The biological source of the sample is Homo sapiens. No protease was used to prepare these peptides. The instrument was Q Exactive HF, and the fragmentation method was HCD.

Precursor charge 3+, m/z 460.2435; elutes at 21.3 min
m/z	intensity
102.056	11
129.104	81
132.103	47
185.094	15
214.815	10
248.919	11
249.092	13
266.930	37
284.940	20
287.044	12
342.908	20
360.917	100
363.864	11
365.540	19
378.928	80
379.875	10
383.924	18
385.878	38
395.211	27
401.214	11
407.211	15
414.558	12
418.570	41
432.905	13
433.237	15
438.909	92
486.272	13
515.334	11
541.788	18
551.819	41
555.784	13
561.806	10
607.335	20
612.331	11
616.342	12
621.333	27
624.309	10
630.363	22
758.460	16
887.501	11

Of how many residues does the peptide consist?
The peptide is 11 residues long.

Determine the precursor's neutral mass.
Multiplying (m/z − 1.00728) by 3 gives a neutral mass of 1377.709 Da.

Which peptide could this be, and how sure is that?
M(+15.99)ESKEKDRQVL
P(correct): 99%
Not ruled out: none in contention

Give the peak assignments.
mz,ion
132.103,y1
515.334,y4
630.363,y5
758.460,y6
887.501,y7
551.819,y9++
616.342,y10++
624.309,b10++
607.335,y10-H2O++
249.092,a2
438.909,prec-CH4SO+++
102.056,imm(E)

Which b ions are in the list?
b10.